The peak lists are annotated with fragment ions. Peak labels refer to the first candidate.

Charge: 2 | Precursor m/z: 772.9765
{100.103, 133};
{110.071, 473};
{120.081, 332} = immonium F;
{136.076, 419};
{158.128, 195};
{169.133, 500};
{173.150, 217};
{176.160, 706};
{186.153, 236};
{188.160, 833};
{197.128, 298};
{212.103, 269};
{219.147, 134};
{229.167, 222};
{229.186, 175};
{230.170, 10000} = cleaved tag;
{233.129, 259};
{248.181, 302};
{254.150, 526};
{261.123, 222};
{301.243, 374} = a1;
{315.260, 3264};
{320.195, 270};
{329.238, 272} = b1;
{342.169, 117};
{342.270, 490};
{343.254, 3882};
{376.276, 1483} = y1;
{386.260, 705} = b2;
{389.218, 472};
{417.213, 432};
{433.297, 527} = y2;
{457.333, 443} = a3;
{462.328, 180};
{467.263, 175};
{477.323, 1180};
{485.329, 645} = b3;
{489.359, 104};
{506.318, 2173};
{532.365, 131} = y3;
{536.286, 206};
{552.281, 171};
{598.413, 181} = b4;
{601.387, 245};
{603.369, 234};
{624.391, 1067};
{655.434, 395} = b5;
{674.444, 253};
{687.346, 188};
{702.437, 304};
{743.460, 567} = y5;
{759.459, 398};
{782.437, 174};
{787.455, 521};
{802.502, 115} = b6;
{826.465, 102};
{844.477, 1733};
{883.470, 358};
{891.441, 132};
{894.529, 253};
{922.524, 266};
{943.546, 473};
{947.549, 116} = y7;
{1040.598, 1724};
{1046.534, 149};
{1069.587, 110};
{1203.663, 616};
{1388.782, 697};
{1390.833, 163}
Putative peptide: [TMT6plex]-VGVIGFPNVGK[TMT6plex]
Certainty: strong
Molecular formula: C67[13C]8H123N15[15N]2O17
Share of listed intensity explained: 36%
Bond coverage: 9 of 10
Protein: Guanine nucleotide-binding protein-like 3 (GNL3, Q9BVP2)
Residues: 257-267
Order not shown by the fragments: P7-N8

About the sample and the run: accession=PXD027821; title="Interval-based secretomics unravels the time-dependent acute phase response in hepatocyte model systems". Sampled organism(s): Homo sapiens. Protease for the digest: trypsin. Instrument | Q Exactive.